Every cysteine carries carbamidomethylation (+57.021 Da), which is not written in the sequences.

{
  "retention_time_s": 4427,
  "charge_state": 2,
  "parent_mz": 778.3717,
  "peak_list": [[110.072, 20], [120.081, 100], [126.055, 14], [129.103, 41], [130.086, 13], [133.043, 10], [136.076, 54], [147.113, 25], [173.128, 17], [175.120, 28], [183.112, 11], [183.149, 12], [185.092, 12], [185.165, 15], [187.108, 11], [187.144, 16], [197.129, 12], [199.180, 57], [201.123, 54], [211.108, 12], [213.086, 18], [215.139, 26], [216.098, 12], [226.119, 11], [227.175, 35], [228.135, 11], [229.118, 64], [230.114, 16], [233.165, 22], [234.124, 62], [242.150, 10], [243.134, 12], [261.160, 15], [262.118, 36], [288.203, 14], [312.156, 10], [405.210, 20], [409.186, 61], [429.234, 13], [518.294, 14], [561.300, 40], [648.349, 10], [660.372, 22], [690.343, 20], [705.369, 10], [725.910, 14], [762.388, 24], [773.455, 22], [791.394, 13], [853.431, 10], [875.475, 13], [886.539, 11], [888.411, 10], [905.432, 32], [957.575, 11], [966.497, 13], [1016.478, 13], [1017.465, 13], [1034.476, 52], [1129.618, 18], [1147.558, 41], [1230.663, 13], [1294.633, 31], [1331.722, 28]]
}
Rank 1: NFFIENTGDTELR (very strong, 99%)
Molecular formula: C68H102N18O24; Monoisotopic mass: 1554.7314 Da; Mass error: -1.7 ppm; Share of listed intensity explained: 35%; Bond coverage: 9 of 12; Species: Giardia intestinalis
Ion assignments: 120.08 = Imm-F, 175.12 = y1, 234.12 = a2, 262.12 = b2, 288.20 = y2, 409.19 = b3, 518.29 = y4, 690.34 = y6, 791.39 = y7, 888.41 = y8-NH3, 905.43 = y8, 1016.48 = y9-H2O, 1034.48 = y9, 1147.56 = y10, 1294.63 = y11

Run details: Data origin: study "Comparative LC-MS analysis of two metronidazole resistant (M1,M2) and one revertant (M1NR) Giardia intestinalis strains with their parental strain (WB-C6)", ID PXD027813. Source species: Giardia lamblia ATCC 50803. Sample conditions: material: trophozoite cells; medium: TYI-S-33; strain: WB-C6; genotype: parental, metronidazole sensitive. Digestion: trypsin. Acquisition details: instrument Q Exactive Plus, fragmentation HCD.